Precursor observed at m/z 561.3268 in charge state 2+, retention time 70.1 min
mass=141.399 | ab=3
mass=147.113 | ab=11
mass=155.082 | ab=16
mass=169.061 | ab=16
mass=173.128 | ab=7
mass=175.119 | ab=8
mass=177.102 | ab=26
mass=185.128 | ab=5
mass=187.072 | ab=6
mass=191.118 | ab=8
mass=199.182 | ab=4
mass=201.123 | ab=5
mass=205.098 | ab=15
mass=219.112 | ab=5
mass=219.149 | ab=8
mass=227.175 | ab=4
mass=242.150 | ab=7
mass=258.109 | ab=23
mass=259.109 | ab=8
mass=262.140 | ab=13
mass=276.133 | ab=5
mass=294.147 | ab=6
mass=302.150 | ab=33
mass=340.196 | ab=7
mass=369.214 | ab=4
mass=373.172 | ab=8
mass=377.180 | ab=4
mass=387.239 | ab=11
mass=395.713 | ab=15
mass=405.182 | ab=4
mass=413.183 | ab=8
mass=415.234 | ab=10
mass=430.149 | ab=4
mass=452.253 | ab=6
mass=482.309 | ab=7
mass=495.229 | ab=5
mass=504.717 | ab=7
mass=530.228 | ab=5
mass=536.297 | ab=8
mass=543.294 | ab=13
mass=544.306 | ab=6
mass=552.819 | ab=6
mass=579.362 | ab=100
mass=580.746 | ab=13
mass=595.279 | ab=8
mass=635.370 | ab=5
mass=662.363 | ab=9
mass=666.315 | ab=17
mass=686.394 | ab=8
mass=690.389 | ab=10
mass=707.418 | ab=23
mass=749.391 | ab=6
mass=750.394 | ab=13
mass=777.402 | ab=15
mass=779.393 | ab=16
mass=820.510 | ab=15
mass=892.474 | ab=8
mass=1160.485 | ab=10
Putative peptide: PGFLQPPPLR
Match probability: 0.99
PTMs: none
Formula: C54H84N14O12
Precursor error: -0.2 ppm
Matched intensity: 38%
Bond coverage: 6 of 9
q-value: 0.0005
From protein: Polyadenylate-binding protein-interacting protein 1 (PAIP1, Q9H074)
Protein positions: 51-60
Taxon: Homo sapiens
Order not shown by the fragments: P1-G2, P7-L9
Interpreted peaks:
| m/z | ion |
|---|---|
| 155.082 | b2 |
| 175.119 | y1 |
| 302.150 | b3 |
| 387.239 | a4 |
| 415.234 | b4 |
| 482.309 | y4 |
| 543.294 | b5 |
| 552.819 | prec-NH3²⁺ |
| 579.362 | y5 |
| 690.389 | y6-NH3 |
| 707.418 | y6 |
| 820.510 | y7 |

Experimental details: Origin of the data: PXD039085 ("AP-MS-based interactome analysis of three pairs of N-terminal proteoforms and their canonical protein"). In terms of species, the sample is from Homo sapiens. Conditions of this sample: strain: HEK293T; material: cells (anti-FLAG pull-down from lysate); treatment: bait PAIP1-FLAG canonical (full-length). enzyme=trypsin. The measurements used Q Exactive HF as the mass spectrometer and HCD for fragmentation.